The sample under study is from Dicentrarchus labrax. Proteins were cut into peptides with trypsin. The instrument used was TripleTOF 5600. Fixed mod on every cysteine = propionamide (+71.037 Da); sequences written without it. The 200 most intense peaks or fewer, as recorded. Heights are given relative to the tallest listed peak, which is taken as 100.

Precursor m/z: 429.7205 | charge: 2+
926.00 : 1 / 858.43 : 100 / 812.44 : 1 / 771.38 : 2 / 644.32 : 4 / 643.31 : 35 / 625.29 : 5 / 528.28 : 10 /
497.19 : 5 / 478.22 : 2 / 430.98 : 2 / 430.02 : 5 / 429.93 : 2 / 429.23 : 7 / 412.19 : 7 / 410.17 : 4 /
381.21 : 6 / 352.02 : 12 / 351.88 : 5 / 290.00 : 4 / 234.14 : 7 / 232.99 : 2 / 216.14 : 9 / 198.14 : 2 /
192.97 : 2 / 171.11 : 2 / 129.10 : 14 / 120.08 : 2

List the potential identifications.
SKDFFSK [98%]

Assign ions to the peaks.
129.10: y1-H2O
216.14: b2
234.14: y2
381.21: y3
478.22: b4
528.28: y4
625.29: b5
643.31: y5
771.38: y6
858.43: prec

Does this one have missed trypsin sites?
Yes, 1: after K2.